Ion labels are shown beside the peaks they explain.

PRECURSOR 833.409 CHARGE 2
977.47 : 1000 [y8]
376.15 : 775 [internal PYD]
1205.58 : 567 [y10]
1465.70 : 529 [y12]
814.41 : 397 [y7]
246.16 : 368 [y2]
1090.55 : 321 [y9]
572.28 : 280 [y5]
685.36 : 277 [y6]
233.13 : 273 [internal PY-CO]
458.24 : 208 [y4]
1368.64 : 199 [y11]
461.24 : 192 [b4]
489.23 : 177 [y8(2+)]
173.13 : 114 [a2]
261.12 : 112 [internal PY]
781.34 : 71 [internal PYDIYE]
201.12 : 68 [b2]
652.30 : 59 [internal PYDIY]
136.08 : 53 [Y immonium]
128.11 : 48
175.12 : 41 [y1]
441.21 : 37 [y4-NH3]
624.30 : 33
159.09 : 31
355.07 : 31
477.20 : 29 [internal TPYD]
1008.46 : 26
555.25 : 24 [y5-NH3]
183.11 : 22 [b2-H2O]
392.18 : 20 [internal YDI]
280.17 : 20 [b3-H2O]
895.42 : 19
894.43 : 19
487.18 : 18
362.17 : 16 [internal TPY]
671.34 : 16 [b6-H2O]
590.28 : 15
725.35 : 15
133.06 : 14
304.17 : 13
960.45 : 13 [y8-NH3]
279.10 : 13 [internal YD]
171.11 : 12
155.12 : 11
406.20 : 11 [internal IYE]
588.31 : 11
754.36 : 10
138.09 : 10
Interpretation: VTPYDIYELNPDAR, 99%
Mods: none | Intensity explained: 95% | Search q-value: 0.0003 | From protein: Amino acid/amide ABC transporter substrate-binding protein, HAAT family (SAMN05444388_105126, A0A1M5NUA1) | Location: 44-57 | Species: Flavobacterium johnsoniae | Measured neutral mass: 1664.803 Da

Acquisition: organism=Flavobacterium johnsoniae. Sample conditions: strain: CJ1827 (streptomycin-resistant derivative of ATCC 17061); material: cell lysate; medium: Casitone Yeast Extract (CYE); extract: anti-GFP co-immunoprecipitation after DSSO cross-linking. Enzyme used for proteolysis: trypsin. The mass spectrometer was Q Exactive Plus. Fragment peaks have been charge-reduced to 1+ wherever their charge could be determined.